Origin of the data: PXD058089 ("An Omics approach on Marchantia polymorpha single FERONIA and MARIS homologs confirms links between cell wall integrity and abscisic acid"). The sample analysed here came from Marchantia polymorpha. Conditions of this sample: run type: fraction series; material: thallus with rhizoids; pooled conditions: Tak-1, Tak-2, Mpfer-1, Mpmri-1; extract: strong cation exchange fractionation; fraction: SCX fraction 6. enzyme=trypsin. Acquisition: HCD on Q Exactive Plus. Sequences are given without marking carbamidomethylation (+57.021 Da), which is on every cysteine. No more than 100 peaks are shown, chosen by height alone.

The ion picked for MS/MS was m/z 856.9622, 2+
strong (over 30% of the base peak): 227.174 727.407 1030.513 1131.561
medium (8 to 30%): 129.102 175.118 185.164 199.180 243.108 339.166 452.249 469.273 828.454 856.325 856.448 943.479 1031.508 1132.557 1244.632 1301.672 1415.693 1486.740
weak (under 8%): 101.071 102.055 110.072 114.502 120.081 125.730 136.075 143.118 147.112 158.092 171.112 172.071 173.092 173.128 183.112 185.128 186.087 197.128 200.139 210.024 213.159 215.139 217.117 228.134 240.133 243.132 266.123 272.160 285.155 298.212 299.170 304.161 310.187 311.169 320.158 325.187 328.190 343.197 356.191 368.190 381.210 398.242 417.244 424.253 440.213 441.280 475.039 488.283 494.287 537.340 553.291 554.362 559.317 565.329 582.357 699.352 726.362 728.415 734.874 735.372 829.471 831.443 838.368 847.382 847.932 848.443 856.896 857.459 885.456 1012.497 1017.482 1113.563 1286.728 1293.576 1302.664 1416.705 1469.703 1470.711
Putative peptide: LLANGLTSDTPAAAIER
Estimated confidence: 99%
Modifications: none
Share of listed intensity explained: 73%
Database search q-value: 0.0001
Order taken from the database: P11-A12
Assigned peaks: 102.055 [E immonium] | 143.118 [internal GL-CO] | 158.092 [y1-NH3] | 171.112 [internal GL] | 172.071 [internal NG] | 175.118 [y1] | 185.128 [internal LA] | 186.087 [internal AN] | 197.128 [internal LT-H2O] | 199.180 [a2] | 215.139 [internal LT] | 227.174 [b2] | 240.133 [internal PAA] | 243.108 [internal ANG] | 243.132 [internal IE] | 272.160 [internal GLT] | 285.155 [internal NGL] | 298.212 [b3] | 299.170 [internal LAN] | 304.161 [y2] | 311.169 [internal PAAA] | 356.191 [internal LANG] | 417.244 [y3] | 424.253 [internal PAAAI] | 441.280 [a5] | 452.249 [b5-NH3] | 469.273 [b5] | 488.283 [y4] | 554.362 [a6] | 559.317 [y5] | 565.329 [b6-NH3] | 582.357 [b6] | 699.352 [y14-H2O++] | 727.407 [y7] | 728.415 [y7 isotope] | 734.874 [y15-H2O++] | 735.372 [y15-H2O++ isotope] | 828.454 [y8] | 848.443 [precursor-NH3++] | 885.456 [b9] | 943.479 [y9] | 1012.497 [y10-H2O] | 1030.513 [y10] | 1031.508 [y10 isotope] | 1131.561 [y11] | 1132.557 [y11 isotope] | 1244.632 [y12] | 1301.672 [y13] | 1302.664 [y13 isotope] | 1415.693 [y14] | 1416.705 [y14 isotope] | 1469.703 [y15-NH3] | 1470.711 [y15-NH3 isotope] | 1486.740 [y15]